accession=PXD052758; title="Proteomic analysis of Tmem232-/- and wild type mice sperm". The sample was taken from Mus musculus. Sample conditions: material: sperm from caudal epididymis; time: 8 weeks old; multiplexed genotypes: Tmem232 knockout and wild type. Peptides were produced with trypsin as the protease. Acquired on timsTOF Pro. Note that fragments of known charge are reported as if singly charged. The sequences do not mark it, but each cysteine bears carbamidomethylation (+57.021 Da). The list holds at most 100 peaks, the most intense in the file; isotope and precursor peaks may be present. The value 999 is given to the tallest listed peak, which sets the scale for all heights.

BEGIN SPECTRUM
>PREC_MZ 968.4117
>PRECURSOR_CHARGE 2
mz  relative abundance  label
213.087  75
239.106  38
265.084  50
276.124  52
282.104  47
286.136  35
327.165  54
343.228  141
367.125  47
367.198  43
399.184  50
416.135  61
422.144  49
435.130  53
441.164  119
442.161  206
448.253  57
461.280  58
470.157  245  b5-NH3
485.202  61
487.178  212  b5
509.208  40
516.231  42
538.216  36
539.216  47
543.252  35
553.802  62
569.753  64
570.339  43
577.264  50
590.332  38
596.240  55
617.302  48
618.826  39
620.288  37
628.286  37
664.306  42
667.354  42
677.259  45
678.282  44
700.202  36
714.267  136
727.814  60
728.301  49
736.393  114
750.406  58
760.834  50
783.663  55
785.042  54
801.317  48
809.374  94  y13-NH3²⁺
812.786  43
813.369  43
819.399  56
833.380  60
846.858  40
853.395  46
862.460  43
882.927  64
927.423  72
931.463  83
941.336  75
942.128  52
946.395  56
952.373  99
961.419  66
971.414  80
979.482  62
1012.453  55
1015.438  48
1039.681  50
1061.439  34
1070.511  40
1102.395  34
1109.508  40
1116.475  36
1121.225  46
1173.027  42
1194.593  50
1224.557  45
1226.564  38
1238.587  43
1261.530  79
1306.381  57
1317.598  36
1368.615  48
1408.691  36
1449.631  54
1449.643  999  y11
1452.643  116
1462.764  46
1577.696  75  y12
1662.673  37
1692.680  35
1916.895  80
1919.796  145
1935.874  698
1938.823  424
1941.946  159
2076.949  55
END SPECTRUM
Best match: GEDGQWDLSNYHLMDR
Chance of being right: 0.40